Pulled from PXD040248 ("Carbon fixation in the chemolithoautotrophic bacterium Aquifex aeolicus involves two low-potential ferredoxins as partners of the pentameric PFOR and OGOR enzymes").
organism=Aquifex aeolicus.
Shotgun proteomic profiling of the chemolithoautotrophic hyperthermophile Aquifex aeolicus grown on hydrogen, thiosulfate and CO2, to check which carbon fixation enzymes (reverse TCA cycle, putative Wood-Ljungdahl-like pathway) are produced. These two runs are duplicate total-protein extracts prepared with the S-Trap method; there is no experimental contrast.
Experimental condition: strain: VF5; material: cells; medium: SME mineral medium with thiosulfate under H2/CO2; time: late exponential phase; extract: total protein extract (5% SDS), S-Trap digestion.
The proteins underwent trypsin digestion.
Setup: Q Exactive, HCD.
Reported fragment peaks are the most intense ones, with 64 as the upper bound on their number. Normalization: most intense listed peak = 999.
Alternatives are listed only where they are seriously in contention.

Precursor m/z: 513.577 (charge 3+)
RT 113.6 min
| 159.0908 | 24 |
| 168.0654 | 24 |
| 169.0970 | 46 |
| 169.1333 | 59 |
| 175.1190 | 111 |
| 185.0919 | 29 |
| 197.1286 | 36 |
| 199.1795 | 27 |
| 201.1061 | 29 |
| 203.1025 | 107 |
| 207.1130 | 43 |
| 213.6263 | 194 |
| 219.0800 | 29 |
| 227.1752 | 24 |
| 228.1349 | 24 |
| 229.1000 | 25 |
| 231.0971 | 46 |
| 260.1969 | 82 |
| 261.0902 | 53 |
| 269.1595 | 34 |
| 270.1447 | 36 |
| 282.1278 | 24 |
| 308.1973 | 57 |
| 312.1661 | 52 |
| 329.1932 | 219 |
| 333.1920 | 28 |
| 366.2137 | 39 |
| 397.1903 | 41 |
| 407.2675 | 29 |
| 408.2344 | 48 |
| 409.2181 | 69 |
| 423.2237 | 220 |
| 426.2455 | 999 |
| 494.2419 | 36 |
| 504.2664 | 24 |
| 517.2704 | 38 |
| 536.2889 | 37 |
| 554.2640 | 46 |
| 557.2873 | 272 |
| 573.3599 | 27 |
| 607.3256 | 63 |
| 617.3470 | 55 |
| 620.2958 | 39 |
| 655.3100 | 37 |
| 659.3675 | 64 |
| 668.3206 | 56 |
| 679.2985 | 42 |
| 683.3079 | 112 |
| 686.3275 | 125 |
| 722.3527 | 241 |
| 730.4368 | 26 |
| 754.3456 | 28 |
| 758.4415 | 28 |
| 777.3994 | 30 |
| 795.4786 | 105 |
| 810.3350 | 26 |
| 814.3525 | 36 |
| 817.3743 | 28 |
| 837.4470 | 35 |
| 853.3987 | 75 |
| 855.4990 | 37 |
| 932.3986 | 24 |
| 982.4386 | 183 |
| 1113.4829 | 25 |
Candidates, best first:
1) APMPPIDMEMPPGR: confident
PTMs: none
Elemental formula: C66H107N17O19S3
Share of listed intensity explained: 72%
Bonds covered: 11 of 13
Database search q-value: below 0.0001
Source protein: Ferredoxin oxidoreductase alpha subunit (forA1, O67254)
Location: 224-237
Taxon: Aquifex aeolicus
Order taken from the database: A1-P2, P12-G13
Fragment annotation:
169.0970 b2
175.1190 y1
201.1061 internal-PM-CO
213.6263 y4++
229.1000 internal-PM
261.0902 internal-ME
282.1278 b3-H2O
308.1973 internal-PPI
312.1661 y3-NH3
329.1932 y3
397.1903 b4
408.2344 y4-H2O
409.2181 y4-NH3
423.2237 internal-PPID
426.2455 y4
494.2419 b5
536.2889 internal-PMPPI
554.2640 internal-PPIDM
557.2873 y5
607.3256 b6
620.2958 y11++
668.3206 y6-H2O
683.3079 internal-PPIDME
686.3275 y6
722.3527 b7
817.3743 y7
853.3987 b8
932.3986 y8
982.4386 b9
1113.4829 b10